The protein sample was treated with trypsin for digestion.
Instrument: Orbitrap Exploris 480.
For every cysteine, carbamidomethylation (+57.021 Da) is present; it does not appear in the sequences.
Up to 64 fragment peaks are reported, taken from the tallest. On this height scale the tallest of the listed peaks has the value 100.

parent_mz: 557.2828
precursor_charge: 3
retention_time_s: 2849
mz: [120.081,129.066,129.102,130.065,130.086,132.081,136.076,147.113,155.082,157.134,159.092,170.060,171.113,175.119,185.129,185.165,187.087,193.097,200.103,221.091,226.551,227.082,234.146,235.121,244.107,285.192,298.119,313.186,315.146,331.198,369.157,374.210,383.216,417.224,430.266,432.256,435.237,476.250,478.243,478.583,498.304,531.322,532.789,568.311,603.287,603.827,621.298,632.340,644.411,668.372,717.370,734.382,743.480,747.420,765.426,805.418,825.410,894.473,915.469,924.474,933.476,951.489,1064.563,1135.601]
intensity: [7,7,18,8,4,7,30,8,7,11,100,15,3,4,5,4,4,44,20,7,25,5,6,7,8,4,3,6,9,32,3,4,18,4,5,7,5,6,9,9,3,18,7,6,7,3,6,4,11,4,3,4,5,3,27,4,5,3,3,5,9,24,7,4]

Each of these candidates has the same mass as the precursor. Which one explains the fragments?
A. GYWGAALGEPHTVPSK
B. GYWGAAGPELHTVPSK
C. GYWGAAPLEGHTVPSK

Best fit: A
Totals of matched b and y ions: 18 for A, 13 for B and 13 for C.

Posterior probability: 99%
Labelled peaks:
159.092 immonium W
193.097 a2
331.198 y3
136.076 immonium Y
765.426 y7
951.489 y9
200.103 internal GAA
129.102 y1-H2O
383.216 y7++
531.322 y5
157.134 internal AL-CO
315.146 internal WGA
933.476 y9-H2O
147.113 y1
244.107 internal WG
532.789 y10++
235.121 internal PH
129.066 internal GA
221.091 b2
1064.563 y10
568.311 y11++
313.186 y3-H2O
234.146 y2
476.250 y9++
185.129 internal AL
430.266 y4
435.237 internal PHTV
130.086 y1-NH3
1135.601 y11
668.372 y6
374.210 y7-H2O++
632.340 y13++
747.420 y7-H2O
603.827 y12++
171.113 internal LG
894.473 y8